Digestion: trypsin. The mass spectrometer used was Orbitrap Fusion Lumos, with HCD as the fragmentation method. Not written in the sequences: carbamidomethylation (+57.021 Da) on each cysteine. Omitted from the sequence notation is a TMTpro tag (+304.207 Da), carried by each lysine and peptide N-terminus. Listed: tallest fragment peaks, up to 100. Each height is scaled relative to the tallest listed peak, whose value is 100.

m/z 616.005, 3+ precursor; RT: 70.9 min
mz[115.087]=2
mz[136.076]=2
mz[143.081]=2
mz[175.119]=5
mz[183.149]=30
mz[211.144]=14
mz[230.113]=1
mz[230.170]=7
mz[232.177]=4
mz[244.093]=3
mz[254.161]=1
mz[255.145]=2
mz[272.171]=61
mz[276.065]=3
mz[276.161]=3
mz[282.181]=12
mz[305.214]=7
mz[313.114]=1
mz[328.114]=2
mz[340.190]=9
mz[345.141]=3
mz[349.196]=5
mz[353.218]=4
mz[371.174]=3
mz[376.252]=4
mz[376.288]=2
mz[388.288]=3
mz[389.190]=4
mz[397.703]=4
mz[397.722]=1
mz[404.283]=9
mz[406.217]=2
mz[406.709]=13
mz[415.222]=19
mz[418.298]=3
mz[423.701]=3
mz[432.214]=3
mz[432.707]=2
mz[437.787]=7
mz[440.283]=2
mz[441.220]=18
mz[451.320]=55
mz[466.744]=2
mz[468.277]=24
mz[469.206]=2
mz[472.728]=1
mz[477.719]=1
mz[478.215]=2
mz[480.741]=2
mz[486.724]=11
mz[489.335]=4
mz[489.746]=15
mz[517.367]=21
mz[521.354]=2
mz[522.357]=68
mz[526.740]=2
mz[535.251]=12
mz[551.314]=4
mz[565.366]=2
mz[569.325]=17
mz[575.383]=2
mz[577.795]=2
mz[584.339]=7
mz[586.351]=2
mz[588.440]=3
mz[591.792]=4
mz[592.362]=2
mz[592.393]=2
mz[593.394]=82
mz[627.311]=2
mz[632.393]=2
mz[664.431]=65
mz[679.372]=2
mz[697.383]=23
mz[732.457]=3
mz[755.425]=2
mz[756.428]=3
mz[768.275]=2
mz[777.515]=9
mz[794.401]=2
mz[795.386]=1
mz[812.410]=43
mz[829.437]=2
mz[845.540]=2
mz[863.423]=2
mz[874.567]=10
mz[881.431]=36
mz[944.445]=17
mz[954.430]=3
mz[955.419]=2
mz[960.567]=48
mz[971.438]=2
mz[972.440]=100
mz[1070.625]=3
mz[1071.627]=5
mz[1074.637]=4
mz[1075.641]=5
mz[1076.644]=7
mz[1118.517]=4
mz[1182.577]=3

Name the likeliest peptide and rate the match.
YTQDCPLAAAK (0.99)

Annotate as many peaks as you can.
115.087 is int(AA-CO), 136.076 is Imm-Y, 143.081 is int(AA), 183.149 is int(PL-CO), 211.144 is int(PL), 230.113 is int(TQ), 244.093 is int(QD), 276.065 is int(DC), 282.181 is int(PLA), 305.214 is cleaved tag, 345.141 is int(TQD), 353.218 is int(PLAA), 371.174 is int(CPL), 437.787 is y6++, 440.283 is a1, 451.320 is y1, 468.277 is b1, 522.357 is y2, 551.314 is b2-H2O, 569.325 is b2, 575.383 is y3-H2O, 593.394 is y3, 664.431 is y4, 679.372 is b3-H2O, 697.383 is b3, 777.515 is y5, 794.401 is b4-H2O, 795.386 is b4-NH3, 812.410 is b4, 874.567 is y6, 944.445 is a5, 954.430 is b5-H2O, 955.419 is b5-NH3, 972.440 is b5, 1182.577 is b7

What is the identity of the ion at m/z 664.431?
At m/z 664.431: y4, corresponding to the last 4 residues (AAAK), charge 1+.